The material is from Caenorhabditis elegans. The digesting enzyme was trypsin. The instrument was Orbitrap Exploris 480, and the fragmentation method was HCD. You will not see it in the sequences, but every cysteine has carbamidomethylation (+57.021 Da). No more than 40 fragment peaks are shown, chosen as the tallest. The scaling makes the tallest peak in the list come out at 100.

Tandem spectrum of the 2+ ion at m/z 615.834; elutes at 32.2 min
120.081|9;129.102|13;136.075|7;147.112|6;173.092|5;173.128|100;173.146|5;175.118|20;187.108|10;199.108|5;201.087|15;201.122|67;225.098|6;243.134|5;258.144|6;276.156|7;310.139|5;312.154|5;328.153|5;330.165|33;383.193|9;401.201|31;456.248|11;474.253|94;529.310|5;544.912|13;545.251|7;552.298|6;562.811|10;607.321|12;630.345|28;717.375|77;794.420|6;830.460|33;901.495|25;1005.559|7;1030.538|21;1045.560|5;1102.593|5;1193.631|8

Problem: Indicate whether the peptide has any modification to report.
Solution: None.

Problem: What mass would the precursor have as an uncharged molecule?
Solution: Applying (m/z − 1.00728) × 2 yields 1229.653 Da.

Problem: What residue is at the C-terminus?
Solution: K, lysine.

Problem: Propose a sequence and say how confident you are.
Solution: SLEAISGVPTEK (very high)

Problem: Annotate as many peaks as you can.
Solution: 147.112 y1 +K | 276.156 y2 +E | 474.253 y4 +PT | 630.345 y6 +GV | 717.375 y7 +S | 830.460 y8 +I | 901.495 y9 +A | 1030.538 y10 +E | 201.122 b2 +SL | 330.165 b3 +E | 401.201 b4 +A | 129.102 y1-H2O | 258.144 y2-H2O | 456.248 y4-H2O | 312.154 b3-H2O | 383.193 b4-H2O | 173.128 a2 | 607.321 p-NH3++ | 173.092 int EA-CO | 199.108 int PT | 201.087 int EA | 243.134 int LE

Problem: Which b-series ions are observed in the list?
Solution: b2, b3 and b4.

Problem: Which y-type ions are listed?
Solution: y1, y2, y4, y6, y7, y8, y9 and y10.